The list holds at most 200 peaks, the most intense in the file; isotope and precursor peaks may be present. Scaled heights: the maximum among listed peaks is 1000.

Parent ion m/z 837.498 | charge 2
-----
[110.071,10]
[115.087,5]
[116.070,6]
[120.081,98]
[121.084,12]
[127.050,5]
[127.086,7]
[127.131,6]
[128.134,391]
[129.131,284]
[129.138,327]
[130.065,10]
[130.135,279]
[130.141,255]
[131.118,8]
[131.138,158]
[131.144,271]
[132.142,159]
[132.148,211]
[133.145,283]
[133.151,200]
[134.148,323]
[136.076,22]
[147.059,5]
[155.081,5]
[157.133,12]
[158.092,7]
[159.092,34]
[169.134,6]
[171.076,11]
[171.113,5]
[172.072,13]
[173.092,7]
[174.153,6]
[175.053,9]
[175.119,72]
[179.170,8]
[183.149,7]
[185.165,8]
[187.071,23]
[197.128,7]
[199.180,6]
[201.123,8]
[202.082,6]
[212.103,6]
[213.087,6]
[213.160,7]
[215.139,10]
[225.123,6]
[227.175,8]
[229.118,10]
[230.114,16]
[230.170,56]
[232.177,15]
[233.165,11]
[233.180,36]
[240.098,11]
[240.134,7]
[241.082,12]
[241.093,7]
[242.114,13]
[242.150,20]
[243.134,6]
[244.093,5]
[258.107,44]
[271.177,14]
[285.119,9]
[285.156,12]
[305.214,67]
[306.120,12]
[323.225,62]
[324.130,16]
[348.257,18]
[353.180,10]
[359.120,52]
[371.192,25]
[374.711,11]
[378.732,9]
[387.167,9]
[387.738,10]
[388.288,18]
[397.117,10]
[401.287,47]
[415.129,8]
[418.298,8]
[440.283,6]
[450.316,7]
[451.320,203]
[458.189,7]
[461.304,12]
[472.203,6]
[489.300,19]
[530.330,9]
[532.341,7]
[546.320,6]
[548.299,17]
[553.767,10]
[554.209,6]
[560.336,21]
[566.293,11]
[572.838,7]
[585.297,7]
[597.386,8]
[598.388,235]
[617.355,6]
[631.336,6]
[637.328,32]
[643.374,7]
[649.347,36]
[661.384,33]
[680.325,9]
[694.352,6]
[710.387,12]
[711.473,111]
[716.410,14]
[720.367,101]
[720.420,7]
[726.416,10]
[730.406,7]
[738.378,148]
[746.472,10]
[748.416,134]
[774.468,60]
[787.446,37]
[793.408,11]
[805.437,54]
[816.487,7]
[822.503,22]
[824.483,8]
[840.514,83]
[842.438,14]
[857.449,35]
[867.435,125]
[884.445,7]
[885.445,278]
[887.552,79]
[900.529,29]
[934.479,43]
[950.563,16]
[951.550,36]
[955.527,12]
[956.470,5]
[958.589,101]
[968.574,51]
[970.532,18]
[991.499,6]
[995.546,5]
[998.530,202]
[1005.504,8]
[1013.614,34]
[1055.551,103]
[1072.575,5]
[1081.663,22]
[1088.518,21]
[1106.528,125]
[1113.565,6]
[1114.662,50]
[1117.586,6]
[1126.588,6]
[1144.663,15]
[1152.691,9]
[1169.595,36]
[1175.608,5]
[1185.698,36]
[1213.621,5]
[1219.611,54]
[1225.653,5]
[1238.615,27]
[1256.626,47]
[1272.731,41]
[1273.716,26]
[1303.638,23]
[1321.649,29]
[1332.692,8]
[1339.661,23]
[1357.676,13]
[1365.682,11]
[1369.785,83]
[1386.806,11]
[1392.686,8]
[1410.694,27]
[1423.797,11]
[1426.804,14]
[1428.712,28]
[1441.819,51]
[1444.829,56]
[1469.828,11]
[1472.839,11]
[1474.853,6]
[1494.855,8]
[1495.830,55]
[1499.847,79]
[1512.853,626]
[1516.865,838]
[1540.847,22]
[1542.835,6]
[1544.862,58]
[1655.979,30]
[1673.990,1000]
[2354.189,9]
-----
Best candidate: [TMTpro]-PSATLIAWELLR (0.90)
Calculated monoisotopic mass: 1672.9837 Da
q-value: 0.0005
Protein's organism: Rattus norvegicus
Order not fixed by the main ion series: none
Peak labels:
175.12: y1
401.29: y3
530.33: y4
716.41: y5
787.45: y6
900.53: y7
1013.61: y8
1114.66: y9
1185.70: y10
1272.73: y11
489.30: b2
560.34: b3
661.38: b4
774.47: b5
887.55: b6
958.59: b7
1144.66: b8
1273.72: b9
1386.81: b10
158.09: y1-NH3
271.18: y2-NH3
643.37: b4-H2O
461.30: a2
532.34: a3
746.47: a5
1673.99: p
159.09: imm. W
305.21: tag ion
127.13: tag reporter
128.13: tag reporter
129.13: tag reporter
129.14: tag reporter
130.14: tag reporter
130.14: tag reporter
131.14: tag reporter
131.14: tag reporter
132.14: tag reporter
132.15: tag reporter
133.15: tag reporter
133.15: tag reporter
134.15: tag reporter

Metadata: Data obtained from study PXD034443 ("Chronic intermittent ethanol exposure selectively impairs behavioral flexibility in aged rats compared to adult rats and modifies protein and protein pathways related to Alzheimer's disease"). The sample derives from Rattus norvegicus. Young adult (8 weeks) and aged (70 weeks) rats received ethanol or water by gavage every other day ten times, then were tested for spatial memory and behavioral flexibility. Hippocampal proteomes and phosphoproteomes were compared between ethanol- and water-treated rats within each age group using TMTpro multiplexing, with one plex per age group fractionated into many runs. Experimental condition: material: hippocampus; time: aged (70 weeks old at start); tmt mix: ethanol gavage and water gavage rats; fraction: 5. Proteins were cut into peptides with trypsin. Measurements were performed with Q Exactive HF as the instrument.